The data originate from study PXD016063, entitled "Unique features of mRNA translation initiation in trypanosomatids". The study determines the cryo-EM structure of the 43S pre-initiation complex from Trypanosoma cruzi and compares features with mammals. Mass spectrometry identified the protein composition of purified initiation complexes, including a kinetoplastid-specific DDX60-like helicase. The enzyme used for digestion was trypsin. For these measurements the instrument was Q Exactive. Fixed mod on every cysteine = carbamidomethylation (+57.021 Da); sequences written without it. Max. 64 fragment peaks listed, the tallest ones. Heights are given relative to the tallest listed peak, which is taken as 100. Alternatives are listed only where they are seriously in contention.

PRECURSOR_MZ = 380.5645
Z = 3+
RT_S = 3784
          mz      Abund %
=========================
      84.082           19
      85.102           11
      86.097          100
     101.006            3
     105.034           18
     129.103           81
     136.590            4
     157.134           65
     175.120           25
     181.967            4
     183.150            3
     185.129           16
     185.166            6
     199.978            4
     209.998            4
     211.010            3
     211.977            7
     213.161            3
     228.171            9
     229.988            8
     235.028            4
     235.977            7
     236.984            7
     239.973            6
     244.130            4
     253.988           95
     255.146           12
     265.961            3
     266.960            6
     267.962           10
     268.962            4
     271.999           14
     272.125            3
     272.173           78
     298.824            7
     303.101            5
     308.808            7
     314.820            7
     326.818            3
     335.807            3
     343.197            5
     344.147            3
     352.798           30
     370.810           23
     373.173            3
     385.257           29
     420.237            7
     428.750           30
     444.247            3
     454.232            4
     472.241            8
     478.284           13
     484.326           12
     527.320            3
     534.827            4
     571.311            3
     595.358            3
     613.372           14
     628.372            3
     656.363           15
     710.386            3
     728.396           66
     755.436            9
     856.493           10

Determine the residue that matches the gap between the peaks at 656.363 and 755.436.
For a gap of 99.073, the match is valine (V), with residue mass 99.068.

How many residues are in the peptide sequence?
Its length is 10 residues.

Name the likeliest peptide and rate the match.
ALVKDEVIPR
Confidence: 99%

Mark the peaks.
  84.08 Imm-K-NH3
  86.10 Imm-L/I
  136.59 y2^2
  157.13 a2
  175.12 y1
  185.13 b2
  185.17 int. LV-CO
  213.16 int. LV
  228.17 int. VK
  244.13 int. KD
  255.15 y2-NH3
  272.17 y2
  343.20 int. VKD
  344.15 int. DEV
  373.17 int. KDE
  385.26 y3
  420.24 y7-NH3^2
  428.75 y7^2
  472.24 int. VKDE
  478.28 y8^2
  484.33 y4
  527.32 b5
  534.83 y9^2
  595.36 y5-H2O
  613.37 y5
  628.37 a6
  656.36 b6
  710.39 y6-H2O
  728.40 y6
  755.44 b7
  856.49 y7

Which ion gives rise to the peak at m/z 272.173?
Peak m/z 272.173 -> y2: the last 2 residues (PR), charge 1+.